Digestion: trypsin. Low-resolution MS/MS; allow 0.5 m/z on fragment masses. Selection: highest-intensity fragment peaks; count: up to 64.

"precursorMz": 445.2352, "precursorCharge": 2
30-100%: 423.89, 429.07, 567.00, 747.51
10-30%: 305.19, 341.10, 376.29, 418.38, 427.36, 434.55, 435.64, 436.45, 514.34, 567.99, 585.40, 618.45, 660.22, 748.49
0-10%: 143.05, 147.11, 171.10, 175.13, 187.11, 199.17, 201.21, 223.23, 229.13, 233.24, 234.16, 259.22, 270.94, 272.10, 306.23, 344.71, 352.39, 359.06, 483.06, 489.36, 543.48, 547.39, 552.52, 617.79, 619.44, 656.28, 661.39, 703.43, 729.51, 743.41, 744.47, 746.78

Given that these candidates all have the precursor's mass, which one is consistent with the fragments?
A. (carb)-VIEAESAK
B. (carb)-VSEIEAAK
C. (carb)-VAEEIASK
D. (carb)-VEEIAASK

D ((carb)-VEEIAASK).

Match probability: 90%
Marked peaks:
143.05	b1
234.16	y2
272.10	b2
305.19	y3
376.29	y4
436.45	prec-H2O++
489.36	y5
514.34	b4
585.40	b5
618.45	y6
619.44	y6 13C
656.28	b6
743.41	b7
744.47	b7 13C
747.51	y7
748.49	y7 13C